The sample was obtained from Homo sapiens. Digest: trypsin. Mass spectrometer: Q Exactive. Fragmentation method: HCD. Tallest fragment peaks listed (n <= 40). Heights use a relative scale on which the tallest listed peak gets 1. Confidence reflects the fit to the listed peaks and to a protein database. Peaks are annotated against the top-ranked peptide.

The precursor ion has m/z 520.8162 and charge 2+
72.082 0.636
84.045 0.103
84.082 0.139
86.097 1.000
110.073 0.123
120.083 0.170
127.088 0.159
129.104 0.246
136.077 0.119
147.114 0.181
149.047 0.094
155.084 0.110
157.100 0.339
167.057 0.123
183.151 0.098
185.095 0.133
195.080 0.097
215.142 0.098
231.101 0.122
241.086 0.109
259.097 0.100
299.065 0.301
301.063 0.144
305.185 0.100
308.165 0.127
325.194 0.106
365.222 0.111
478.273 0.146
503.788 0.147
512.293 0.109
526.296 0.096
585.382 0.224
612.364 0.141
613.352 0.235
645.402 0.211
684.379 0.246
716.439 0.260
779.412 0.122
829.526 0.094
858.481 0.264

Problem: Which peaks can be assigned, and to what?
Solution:
84.08: imm. K-NH3
86.10: imm. L/I
129.10: y1-H2O
147.11: y1
195.08: b2-NH3
305.19: y3
308.17: b3-NH3
325.19: b3
645.40: y7
716.44: y8
829.53: y9

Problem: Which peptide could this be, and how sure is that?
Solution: NPLAGGLLTGK (very high)

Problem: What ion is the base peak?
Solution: For m/z 86.097, the assignment is imm. L/I: the immonium ion of leucine or isoleucine.

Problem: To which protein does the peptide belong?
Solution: Aflatoxin B1 aldehyde reductase member 2 (AKR7A2, O43488), residues 226 to 236 (not unique: other genes encoding it, 2).

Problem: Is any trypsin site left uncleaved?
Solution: It has none.